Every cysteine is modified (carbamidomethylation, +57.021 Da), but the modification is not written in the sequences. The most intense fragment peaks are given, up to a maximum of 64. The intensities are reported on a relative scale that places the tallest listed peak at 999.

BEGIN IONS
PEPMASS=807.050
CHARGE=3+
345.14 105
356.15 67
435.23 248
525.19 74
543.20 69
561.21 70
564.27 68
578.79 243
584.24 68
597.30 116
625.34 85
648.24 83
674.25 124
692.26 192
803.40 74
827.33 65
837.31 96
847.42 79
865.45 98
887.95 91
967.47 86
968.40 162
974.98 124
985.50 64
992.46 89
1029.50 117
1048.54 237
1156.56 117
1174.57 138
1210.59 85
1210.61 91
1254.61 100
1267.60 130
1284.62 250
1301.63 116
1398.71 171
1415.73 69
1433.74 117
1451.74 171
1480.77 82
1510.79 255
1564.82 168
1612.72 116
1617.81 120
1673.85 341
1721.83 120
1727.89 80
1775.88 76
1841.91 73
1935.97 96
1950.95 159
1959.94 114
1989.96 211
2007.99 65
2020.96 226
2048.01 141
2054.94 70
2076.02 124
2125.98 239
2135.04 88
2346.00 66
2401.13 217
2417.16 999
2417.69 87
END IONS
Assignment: GGETSEMYLIQPDSSVK[Hex]PYR (prob. 35%)
Observed mass: 2418.128 Da
Identified fragments:
ion	m/z
b4	345.14
y3	435.23
b6-H2O	543.20
b6	561.21
y9-NH3++	597.30
b7-H2O	674.25
b7	692.26
b8-H2O	837.31
b9	968.40
y15-H2O++	985.50
y16-NH3++	1029.50
y9	1210.59
y11-H2O	1433.74
y11	1451.74
y12	1564.82
y13	1727.89
y14-NH3	1841.91

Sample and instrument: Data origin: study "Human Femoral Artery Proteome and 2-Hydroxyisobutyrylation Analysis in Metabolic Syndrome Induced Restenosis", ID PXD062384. Species of origin: Homo sapiens. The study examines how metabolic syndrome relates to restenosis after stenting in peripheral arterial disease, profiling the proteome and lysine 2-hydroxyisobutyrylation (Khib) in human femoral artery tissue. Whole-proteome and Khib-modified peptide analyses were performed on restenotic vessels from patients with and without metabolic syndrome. Protease: trypsin. These spectra were measured on timsTOF Pro. Note that fragments of known charge are reported as if singly charged.